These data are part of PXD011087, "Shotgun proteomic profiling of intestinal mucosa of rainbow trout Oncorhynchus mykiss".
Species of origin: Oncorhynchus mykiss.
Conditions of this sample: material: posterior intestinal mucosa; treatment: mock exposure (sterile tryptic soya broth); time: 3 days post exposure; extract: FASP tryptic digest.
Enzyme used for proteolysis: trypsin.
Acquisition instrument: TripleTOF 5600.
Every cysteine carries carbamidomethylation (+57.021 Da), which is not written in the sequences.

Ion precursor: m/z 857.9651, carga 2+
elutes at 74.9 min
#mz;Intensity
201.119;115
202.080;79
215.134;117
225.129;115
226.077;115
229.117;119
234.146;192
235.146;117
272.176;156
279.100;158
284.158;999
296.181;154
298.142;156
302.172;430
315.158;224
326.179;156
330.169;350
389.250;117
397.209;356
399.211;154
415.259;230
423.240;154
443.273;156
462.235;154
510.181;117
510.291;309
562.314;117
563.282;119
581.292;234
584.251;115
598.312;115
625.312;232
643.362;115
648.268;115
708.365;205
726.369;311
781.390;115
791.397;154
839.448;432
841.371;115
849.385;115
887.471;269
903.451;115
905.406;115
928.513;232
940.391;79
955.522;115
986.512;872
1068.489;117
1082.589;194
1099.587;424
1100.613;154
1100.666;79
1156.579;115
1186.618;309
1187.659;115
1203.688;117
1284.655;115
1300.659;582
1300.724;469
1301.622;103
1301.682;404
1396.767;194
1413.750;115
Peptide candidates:
  STLINSLFLTDLYSK (confident)
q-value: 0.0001
Precursor neutral mass: 1713.916 Da
Ion assignments:
ion	m/z
y2 +SK	234.146
y3 +Y	397.209
y4 +L	510.291
y5 +D	625.312
y6 +T	726.369
y7 +L	839.448
y8 +F	986.512
y9 +L	1099.587
y10 +S	1186.618
y11 +N	1300.659
y12 +I	1413.750
b3 +STL	302.172
b4 +I	415.259
y6-H2O	708.365
y9-NH3	1082.589
b3-H2O	284.158
b6-H2O	598.312
b12-H2O	1300.724
b12-NH3	1301.682
internal-NS	202.080
internal-DL	229.117
internal-NSLF	462.235